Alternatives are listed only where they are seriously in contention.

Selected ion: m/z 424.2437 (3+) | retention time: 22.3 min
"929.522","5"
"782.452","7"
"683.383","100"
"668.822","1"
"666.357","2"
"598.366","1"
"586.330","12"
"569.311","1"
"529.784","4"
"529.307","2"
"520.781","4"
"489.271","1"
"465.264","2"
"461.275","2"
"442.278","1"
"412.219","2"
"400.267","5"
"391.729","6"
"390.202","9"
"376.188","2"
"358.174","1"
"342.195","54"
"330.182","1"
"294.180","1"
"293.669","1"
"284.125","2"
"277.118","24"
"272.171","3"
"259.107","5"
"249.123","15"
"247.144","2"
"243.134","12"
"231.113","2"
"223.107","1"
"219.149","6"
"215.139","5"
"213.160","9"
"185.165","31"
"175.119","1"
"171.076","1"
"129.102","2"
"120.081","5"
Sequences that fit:
- VLEFVPGEKPR (0.99)
PTMs: none | Monoisotopic mass: 1269.7081 Da | Precursor mass error: +0.9 ppm | Protein: ABC transporter related (Amuc_1027, B2UQW8) | Location: 511-521
Fragment annotation:
| m/z | ion |
|---|---|
| 120.081 | imm F |
| 175.119 | y1 |
| 185.165 | a2 |
| 213.160 | b2 |
| 215.139 | int(LE-CO) |
| 219.149 | int(FV-CO) |
| 243.134 | int(LE) |
| 247.144 | int(FV) |
| 249.123 | int(EF-CO) |
| 259.107 | int(EF-H2O) |
| 272.171 | y2 |
| 277.118 | int(EF) |
| 284.125 | int(PGE) |
| 293.669 | y5^2 |
| 342.195 | y6^2 |
| 358.174 | int(EFV-H2O) |
| 376.188 | int(EFV) |
| 390.202 | int(LEF) |
| 391.729 | y7^2 |
| 400.267 | y3 |
| 412.219 | int(PGEK) |
| 461.275 | a4 |
| 465.264 | y8^2 |
| 489.271 | b4 |
| 520.781 | y9-H2O^2 |
| 529.307 | y4 |
| 529.784 | y9^2 |
| 586.330 | y5 |
| 666.357 | y6-NH3 |
| 683.383 | y6 |
| 782.452 | y7 |
| 929.522 | y8 |

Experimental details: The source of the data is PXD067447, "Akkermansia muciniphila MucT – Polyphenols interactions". Material from Akkermansia muciniphila ATCC BAA-835 was analysed. The enzyme used for digestion was trypsin. Run on Orbitrap Exploris 480, fragmented with HCD.